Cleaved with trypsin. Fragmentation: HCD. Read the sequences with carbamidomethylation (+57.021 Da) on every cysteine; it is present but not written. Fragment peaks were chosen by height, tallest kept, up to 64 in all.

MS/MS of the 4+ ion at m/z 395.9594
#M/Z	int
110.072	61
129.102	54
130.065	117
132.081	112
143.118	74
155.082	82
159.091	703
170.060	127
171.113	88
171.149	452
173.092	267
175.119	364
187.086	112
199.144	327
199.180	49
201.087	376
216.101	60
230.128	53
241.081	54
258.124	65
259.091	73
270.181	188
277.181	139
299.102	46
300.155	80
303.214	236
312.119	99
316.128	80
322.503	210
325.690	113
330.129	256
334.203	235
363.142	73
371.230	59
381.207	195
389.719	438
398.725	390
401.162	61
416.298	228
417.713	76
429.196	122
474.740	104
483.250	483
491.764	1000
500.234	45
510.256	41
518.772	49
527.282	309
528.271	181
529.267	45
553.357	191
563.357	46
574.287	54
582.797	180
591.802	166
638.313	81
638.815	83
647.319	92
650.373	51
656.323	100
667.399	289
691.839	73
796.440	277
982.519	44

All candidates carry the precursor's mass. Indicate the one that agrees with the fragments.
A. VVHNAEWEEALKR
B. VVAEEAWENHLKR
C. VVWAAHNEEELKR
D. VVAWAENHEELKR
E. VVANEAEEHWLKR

(B)
b and y ions with a match: 5 for A, 18 for B, 5 for C, 7 for D and 7 for E.

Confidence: 0.99
Explained peaks: immonium H at 110.072, int(VA-CO) at 143.118, immonium W at 159.091, int(VA) at 171.113, a_2 at 171.149, int(AE-CO) at 173.092, y_1 at 175.119, b_2 at 199.144, int(AE) at 201.087, int(AW-CO) at 230.128, int(EE-H2O) at 241.081, int(AW) at 258.124, int(EE) at 259.091, b_3 at 270.181, y_4^2 at 277.181, int(VAE) at 300.155, y_2 at 303.214, int(AEE-H2O) at 312.119, int(WE) at 316.128, y_5-NH3^2 at 325.690, int(AEE) at 330.129, y_5^2 at 334.203, y_6-H2O^2 at 389.719, y_6^2 at 398.725, y_3 at 416.298, int(VAEE) at 429.196, y_7-NH3^2 at 483.250, y_7^2 at 491.764, b_5-H2O at 510.256, y_8-NH3^2 at 518.772, y_8^2 at 527.282, b_5 at 528.271, y_4 at 553.357, y_9-H2O^2 at 582.797, y_9^2 at 591.802, y_10-H2O^2 at 647.319, y_5-NH3 at 650.373, y_10^2 at 656.323, y_5 at 667.399, y_11^2 at 691.839, y_6 at 796.440, y_7 at 982.519